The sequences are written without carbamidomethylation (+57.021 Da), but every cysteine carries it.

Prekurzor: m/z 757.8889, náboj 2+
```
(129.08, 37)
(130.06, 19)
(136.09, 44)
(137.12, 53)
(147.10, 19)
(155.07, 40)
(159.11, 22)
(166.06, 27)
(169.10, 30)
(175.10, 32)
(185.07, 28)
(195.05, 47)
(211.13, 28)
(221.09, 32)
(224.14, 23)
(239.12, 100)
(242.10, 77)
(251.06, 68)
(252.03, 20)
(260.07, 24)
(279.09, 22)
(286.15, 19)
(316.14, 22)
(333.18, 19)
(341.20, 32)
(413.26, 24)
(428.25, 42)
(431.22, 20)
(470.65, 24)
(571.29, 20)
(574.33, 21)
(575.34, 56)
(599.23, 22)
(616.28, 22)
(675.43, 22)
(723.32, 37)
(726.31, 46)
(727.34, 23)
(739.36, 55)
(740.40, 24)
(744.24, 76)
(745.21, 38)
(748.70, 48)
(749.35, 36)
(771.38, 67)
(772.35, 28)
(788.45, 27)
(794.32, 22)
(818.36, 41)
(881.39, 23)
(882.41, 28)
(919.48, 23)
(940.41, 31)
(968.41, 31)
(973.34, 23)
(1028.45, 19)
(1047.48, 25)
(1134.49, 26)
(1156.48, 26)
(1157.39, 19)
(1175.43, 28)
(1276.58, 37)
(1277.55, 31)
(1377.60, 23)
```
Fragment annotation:
155.07 y_1 +K(+8)
242.10 y_2 +S
341.20 y_3 +V
428.25 y_4 +S
575.34 y_5 +F
771.38 y_7 +PV
1028.45 y_9 +EQ
1175.43 y_10 +F
1276.58 y_11 +T
1377.60 y_12 +T
239.12 b_2 +HT
616.28 b_5 +TFE
744.24 b_6 +Q
940.41 b_8 +PV
470.65 b_8++
137.12 y_1-H2O
224.14 y_2-H2O
881.39 y_8-H2O
882.41 y_8-NH3
221.09 b_2-H2O
599.23 b_5-NH3
726.31 b_6-H2O
1156.48 b_10-H2O
211.13 a_2
748.70 prec-H2O++
727.34 b_6-H2O M+1
745.21 b_6 M+1
772.35 y_7 M+1
1157.39 b_10-H2O M+1
1277.55 y_11 M+1
Peptide candidates:
- HTTFEQPVFSVSK(+8) (99%)
Chemical formula: C63[13C]6H103N15[15N]2O21
Monoisotopic mass: 1513.7656 Da
Intensity explained: 54%
Bonds covered: 11 of 12
Source protein: Dual specificity protein kinase TTK (TTK, P33981)
Residues: 422-434
Protein's organism: Homo sapiens
Precursor neutral mass: 1513.763 Da
Order not fixed by the main ion series: P7-V8

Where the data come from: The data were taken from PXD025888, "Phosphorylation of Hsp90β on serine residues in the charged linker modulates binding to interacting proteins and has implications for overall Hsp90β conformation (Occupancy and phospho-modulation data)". The sample analysed here came from Homo sapiens. Mass spectrometer used: Orbitrap Fusion. Expect fragment mass errors of up to 0.5 m/z.